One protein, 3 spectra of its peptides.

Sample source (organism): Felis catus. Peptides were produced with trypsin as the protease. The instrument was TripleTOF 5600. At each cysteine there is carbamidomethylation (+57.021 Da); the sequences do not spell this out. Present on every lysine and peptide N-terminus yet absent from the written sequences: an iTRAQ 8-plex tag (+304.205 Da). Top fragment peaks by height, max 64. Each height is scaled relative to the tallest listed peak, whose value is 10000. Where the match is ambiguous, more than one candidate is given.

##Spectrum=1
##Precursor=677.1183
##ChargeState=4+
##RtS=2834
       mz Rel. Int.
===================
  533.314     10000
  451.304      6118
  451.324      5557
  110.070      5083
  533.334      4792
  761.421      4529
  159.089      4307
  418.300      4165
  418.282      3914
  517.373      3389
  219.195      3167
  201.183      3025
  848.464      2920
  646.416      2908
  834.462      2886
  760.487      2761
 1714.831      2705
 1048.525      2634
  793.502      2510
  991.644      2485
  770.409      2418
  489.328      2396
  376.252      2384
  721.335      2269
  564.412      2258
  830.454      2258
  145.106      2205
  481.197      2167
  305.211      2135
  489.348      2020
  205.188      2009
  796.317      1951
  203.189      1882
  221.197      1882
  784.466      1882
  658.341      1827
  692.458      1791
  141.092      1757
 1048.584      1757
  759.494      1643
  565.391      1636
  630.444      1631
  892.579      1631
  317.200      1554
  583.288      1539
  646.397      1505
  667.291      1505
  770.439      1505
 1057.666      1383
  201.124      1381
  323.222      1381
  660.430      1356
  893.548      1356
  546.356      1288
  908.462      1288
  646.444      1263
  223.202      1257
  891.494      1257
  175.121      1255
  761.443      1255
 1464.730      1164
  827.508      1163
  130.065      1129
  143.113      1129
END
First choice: LDLDSAEWDDIHVVTGALK
ID confidence: 99%
Peak assignments: {"H immonium": 110.070, "W immonium": 159.089, "whole tag": 305.211, "b1": 418.300, "y1": 451.324, "b2": 533.314, "y2": 564.412, "b3": 646.416, "y4": 692.458, "b4": 761.443, "y5": 793.502, "b5-H2O": 830.454, "b5": 848.464, "y6": 892.579, "y7": 991.644, "b12": 1714.831}

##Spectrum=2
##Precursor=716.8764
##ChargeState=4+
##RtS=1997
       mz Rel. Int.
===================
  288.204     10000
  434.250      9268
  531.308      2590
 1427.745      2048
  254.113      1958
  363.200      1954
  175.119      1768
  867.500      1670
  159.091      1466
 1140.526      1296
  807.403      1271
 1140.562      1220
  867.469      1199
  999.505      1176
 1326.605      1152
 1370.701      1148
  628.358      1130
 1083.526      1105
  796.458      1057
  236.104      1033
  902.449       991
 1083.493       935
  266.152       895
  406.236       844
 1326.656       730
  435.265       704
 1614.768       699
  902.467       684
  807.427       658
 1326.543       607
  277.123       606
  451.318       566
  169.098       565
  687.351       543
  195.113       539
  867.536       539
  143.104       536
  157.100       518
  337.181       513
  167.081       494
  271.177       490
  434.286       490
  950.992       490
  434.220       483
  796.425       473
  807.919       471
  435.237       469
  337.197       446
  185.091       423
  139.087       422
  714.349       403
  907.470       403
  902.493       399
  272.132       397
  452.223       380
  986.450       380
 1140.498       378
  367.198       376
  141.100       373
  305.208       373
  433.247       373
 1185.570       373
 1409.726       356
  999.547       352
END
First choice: EPPPAAPSSIWGPAGSRPESSVDLR
ID confidence: 99%
Peak assignments: {"W immonium": 159.091, "PS-H2O internal": 167.081, "PA internal": 169.098, "y1": 175.119, "PS internal": 185.091, "PP internal": 195.113, "PPA internal": 266.152, "y2-NH3": 271.177, "y2": 288.204, "PPPA internal": 363.200, "b1": 434.250, "b2": 531.308, "b3": 628.358, "b5": 796.458, "y15++": 807.403, "b6": 867.500, "y8": 902.467, "y17++": 907.470, "y18++": 950.992, "y19++": 999.505, "y11-NH3": 1185.570, "y13": 1370.701, "y14-H2O": 1409.726, "y14": 1427.745}

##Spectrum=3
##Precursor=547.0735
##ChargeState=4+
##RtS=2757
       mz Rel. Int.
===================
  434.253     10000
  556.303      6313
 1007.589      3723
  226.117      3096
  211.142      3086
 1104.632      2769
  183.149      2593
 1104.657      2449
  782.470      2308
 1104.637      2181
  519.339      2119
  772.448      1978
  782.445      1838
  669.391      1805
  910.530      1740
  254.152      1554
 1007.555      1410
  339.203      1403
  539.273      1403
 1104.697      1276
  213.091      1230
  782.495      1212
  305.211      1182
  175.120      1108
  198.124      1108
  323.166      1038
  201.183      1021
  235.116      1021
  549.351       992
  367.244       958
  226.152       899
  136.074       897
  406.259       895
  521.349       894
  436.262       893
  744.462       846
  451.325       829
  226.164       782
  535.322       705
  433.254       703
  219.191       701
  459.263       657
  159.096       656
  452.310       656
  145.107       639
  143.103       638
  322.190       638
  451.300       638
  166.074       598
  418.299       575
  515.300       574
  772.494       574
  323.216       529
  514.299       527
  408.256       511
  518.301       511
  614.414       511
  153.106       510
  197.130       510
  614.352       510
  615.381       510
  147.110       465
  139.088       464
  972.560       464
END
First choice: ELPQPLVPPQLLPHFR
ID confidence: 99%
Peak assignments: {"y1": 175.120, "VP internal": 197.130, "y2": 322.190, "LPQ internal": 339.203, "a1": 406.259, "b1": 434.253, "a2": 519.339, "PQPLV internal": 535.322, "y4-NH3": 539.273, "y4": 556.303, "y5": 669.391, "a4": 744.462, "b4": 772.448, "y6": 782.470, "y7": 910.530, "y8": 1007.589, "y9": 1104.632}

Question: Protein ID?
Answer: Rho GTPase activating protein 9 (ARHGAP9, A0ABI7YTB5).

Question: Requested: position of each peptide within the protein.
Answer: EPPPAAPSSIWGPAGSRPESSVDLR (408-432), LDLDSAEWDDIHVVTGALK (647-665), ELPQPLVPPQLLPHFR (670-685).

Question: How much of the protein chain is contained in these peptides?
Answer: The peptides cover 60 of the 780 residues, i.e. 8%.